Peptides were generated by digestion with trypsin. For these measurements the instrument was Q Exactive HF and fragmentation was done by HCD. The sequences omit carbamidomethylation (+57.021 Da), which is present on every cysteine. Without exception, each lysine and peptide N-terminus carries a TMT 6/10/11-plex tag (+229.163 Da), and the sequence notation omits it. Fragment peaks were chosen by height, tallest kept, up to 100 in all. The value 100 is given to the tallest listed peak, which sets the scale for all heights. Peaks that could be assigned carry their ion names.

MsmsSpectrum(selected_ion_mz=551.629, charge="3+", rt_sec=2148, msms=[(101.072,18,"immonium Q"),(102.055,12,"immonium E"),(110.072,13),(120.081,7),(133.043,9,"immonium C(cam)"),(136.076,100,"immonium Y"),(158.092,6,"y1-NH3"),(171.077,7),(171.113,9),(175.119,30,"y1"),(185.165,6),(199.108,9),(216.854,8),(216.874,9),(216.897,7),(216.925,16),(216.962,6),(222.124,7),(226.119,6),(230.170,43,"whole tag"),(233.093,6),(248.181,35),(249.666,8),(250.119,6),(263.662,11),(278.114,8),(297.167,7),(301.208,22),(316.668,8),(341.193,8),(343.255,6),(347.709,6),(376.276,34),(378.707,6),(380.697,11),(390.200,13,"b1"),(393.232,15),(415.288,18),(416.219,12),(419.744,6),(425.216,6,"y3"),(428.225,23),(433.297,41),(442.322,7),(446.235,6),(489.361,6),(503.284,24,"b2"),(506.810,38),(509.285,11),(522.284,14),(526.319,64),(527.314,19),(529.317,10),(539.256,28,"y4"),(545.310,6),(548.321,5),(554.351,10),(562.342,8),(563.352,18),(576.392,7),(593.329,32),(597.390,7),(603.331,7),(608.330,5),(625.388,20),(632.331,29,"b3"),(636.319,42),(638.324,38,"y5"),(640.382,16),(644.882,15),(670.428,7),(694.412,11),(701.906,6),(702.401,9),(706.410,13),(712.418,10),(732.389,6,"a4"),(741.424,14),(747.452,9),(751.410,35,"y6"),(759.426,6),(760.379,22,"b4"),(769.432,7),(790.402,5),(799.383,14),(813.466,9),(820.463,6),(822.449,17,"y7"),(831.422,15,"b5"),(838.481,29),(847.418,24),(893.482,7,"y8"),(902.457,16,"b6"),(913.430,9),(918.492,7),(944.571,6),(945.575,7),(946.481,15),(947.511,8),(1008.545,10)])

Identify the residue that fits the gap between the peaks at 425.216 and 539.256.
Delta = 114.040; match: asparagine (N) (residue mass 114.043).

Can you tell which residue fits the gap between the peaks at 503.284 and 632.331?
gap=129.047; residue=glutamate (E); residue mass=129.043

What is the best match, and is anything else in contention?
CLEQAALVNYSR (prob. 0.99)

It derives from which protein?
Calcium-dependent secretion activator 1 (Cadps, Q62717), residues 839 to 850.

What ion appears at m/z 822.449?
The peak at m/z 822.449 belongs to y7, i.e. the last 7 residues (ALVNYSR), charge 1+.

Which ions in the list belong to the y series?
y1, y3, y4, y5, y6, y7 and y8.